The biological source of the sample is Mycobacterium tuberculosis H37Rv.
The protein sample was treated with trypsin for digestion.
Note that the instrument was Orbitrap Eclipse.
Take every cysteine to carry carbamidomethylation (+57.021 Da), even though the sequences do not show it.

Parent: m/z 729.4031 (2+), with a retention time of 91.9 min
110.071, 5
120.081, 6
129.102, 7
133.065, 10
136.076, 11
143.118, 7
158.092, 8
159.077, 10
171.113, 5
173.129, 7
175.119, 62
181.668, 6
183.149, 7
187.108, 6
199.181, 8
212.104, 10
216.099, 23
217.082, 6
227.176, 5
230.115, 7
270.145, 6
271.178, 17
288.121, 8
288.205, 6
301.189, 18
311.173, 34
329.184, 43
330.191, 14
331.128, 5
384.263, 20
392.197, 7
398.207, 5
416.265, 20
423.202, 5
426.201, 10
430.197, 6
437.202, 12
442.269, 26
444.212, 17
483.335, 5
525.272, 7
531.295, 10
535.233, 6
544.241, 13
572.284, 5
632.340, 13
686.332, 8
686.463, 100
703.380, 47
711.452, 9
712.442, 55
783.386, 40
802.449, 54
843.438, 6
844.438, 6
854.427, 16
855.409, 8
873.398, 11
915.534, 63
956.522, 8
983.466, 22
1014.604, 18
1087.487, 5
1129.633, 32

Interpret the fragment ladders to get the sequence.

The precursor is at m/z 729.4031, its charge is 2+, and its neutral mass is 1456.792 Da.

The y ladder begins at 19.018 (water plus a proton) and is read from the C-terminus:
y1 175.119: +156.101 = R
y? 416.265: +241.146 = a gap, perhaps L/I + Q
y? 531.295: +115.030 = D
y? 632.340: +101.045 = T
y? 703.380: +71.040 = A
y? 802.449: +99.069 = V
y? 915.534: +113.085 = L/I
y? 1014.604: +99.070 = V
y? 1129.633: +115.029 = D
Last y ion to MH+: 328.17 = a stretch that the mass alone does not identify

Reading the b ions from the N-terminus, with a proton (1.007) as the start:
b2 159.077: +158.070 = a gap, perhaps A + S, or G + T
b3 216.099: +57.022 = G
b4 329.184: +113.085 = L/I
b5 444.212: +115.028 = D

That gives <158.070>GLDVLVATD<241.146>R; these steps do not settle the rest. Mass does not tell L from I, so L stands for either.

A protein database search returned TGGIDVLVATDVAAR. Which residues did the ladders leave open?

TG weighs 158.069, for the gap of 158.070.
VAA weighs 241.143, for the gap of 241.146.
Whole peptide: calculated 1456.789 Da, measured 1456.792.

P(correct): 99%
Ions assigned:
- 143.118: internal-GI-CO
- 158.092: y1-NH3
- 159.077: b2
- 171.113: internal-GI
- 175.119: y1
- 216.099: b3
- 288.121: internal-ATD
- 301.189: a4
- 311.173: b4-H2O
- 329.184: b4
- 416.265: y4
- 426.201: b5-H2O
- 444.212: b5
- 525.272: b6-H2O
- 531.295: y5
- 632.340: y6
- 703.380: y7
- 802.449: y8
- 915.534: y9
- 1014.604: y10
- 1129.633: y11
Another precursor seems to contribute: ESHPHDVAMTVEAPNYYAR [z=3] - b2 217.082, y4 572.284, y5 686.332, y6 783.386, y7 854.427, b8 873.398, y8 983.466